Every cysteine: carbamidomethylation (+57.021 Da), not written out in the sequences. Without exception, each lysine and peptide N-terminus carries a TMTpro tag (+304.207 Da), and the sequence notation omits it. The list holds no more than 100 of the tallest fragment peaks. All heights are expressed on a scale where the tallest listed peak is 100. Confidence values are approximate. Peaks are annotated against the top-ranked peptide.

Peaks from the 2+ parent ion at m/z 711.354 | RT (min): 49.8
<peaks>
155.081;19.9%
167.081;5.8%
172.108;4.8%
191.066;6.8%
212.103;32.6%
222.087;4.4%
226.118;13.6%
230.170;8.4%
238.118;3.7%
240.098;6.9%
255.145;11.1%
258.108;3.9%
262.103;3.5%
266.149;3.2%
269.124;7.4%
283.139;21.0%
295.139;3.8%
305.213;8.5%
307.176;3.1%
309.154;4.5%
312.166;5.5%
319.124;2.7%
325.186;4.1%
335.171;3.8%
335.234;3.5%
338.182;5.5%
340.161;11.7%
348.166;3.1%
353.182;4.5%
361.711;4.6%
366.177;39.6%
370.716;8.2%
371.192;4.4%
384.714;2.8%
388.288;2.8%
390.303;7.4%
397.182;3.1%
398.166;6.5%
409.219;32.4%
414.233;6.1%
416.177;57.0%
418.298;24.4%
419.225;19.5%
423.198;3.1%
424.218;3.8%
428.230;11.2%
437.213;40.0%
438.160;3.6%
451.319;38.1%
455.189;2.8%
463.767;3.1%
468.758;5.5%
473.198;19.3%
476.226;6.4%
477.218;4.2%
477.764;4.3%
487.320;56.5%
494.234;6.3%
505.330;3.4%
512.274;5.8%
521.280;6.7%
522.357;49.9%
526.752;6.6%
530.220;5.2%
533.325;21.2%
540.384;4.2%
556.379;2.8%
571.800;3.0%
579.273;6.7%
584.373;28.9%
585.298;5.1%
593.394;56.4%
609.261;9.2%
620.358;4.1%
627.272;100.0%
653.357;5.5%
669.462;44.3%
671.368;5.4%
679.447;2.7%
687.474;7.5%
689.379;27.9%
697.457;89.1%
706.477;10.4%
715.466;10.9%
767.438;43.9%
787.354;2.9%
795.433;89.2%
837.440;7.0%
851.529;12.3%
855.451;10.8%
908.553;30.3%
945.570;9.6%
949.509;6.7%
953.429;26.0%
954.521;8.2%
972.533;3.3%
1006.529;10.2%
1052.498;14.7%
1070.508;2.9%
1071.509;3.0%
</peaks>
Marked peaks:
191.066,y2
212.103,int(PGG)
226.118,int(PGA)
262.103,y3
269.124,int(GGPG)
283.139,int(GPGA)
305.213,cleaved tag
309.154,int(PGGP)
319.124,y4
325.186,int(LPGG)
366.177,int(PGGPG)
390.303,a1
398.166,y5-H2O
416.177,y5
418.298,b1
437.213,int(PGGPGA)
455.189,y6-H2O
473.198,y6
487.320,b2-H3PO4
530.220,y7
584.373,b3-H3PO4
585.298,b2
609.261,y8-H2O
627.272,y8
697.457,b4-H3PO4
767.438,a4
795.433,b4
851.529,b6-H3PO4
908.553,b7-H3PO4
949.509,b6
1006.529,b7
Candidate: LS(+79.97)PLPGGPGAGD
Probability: 0.99
Alternatives: none
Molecular formula: C53[13C]7H98N13[15N]2O22P; Share of listed intensity explained: 54%; Bond coverage: 9 of 11; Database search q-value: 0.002; Protein: NGFI-A-binding protein 2 (NAB2, Q15742); Protein positions: 170-181; Precursor neutral mass: 1420.693 Da; Cleavage: one end was not made by the enzyme; Order not fixed by the main ion series: P3-L4, G11-D12

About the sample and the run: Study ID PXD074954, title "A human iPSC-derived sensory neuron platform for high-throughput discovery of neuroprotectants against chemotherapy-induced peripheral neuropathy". The sample comes from Homo sapiens. Proteins were subjected to digestion with trypsin. Spectra were acquired by HCD fragmentation; the instrument was Orbitrap Ascend.